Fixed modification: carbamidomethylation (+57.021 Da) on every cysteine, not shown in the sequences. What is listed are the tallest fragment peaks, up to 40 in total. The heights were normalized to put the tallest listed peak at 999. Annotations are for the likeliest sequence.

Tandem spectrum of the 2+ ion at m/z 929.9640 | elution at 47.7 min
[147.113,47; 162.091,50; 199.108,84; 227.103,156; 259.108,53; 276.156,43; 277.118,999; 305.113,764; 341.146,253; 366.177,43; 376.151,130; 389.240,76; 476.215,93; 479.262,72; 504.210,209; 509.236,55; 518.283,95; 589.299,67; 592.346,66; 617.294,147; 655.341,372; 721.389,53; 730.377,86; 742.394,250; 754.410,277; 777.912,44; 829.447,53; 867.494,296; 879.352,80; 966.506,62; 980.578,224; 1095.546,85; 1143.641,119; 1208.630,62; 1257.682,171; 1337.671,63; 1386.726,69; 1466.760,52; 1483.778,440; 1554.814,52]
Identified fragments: 147.113 y(1); 276.156 y(2); 389.240 y(3); 518.283 y(4); 655.341 y(5); 754.410 y(6); 867.494 y(7); 980.578 y(8); 1143.641 y(9); 1257.682 y(10); 1386.726 y(11); 1483.778 y(12); 742.394 y(12)^2; 1554.814 y(13); 777.912 y(13)^2; 305.113 b(2); 376.151 b(3); 879.352 b(7); 1466.760 y(12)-NH3; 277.118 a(2); 199.108 internal PE-CO; 227.103 internal PE; 341.146 internal PEN; 366.177 internal VHE; 479.262 internal IVHE; 504.210 internal PENY; 509.236 internal HELE; 617.294 internal PENYI; 730.377 internal PENYII
First choice: (+26)-DYAPENYIIVHELEK
Match probability: 0.85
Alternatives: another sequence or form, probability 0.15
Calculated monoisotopic mass: 1857.9149 Da | Mass error: -0.8 ppm | Explained intensity: 89% | Cleavages seen: 13 of 14 | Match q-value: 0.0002

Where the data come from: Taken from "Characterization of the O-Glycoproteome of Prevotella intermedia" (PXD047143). The origin of the sample is Prevotella intermedia ATCC 25611 = DSM 20706. Recorded for this sample: strain: ATCC 25611. Protein cleavage by trypsin. Source instrument: Orbitrap Fusion Lumos.